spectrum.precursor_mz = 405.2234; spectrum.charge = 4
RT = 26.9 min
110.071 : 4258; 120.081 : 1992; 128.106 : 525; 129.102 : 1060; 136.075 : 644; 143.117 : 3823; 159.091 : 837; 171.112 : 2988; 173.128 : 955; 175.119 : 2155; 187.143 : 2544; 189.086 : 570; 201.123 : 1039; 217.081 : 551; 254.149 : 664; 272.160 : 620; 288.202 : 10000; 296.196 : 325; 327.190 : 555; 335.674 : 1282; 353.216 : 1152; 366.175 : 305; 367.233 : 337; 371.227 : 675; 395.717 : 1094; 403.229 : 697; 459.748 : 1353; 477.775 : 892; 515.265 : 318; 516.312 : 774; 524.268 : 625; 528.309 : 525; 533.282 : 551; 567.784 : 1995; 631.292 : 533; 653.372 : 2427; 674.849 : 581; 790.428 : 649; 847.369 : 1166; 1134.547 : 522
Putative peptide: VAVTISEGAHHLDLR
Probability: 0.99
Mods: none | Molecular formula: C70H116N22O22 | Calculated mass: 1616.8635 Da | Bonds covered: 12 of 14 | Precursor neutral mass: 1616.864 Da | Residues the ladder does not order: V1-A2, G8-A9
Marked peaks: immonium H at 110.071, a2+ at 143.117, b2+ at 171.112, int VT-CO at 173.128, y1+ at 175.119, int SE-CO at 189.086, int VT at 201.123, int SE at 217.081, int AVT-H2O at 254.149, int AVT at 272.160, y2+ at 288.202, y5++ at 327.190, b4-H2O+ at 353.216, int HLD at 366.175, b4+ at 371.227, y6++ at 395.717, y3+ at 403.229, y8++ at 459.748, y9-H2O++ at 515.265, y4+ at 516.312, y9++ at 524.268, y10++ at 567.784, y5+ at 653.372, y12++ at 674.849, y6+ at 790.428

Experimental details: The sample is from Homo sapiens. Experimental condition: material: urine; clinical group: healthy; extract: protein fraction (ultrafiltration retentate, digested); fraction: fraction 7-9; method: LC-MS/MS, Q Exactive. Which fragmentation method? HCD.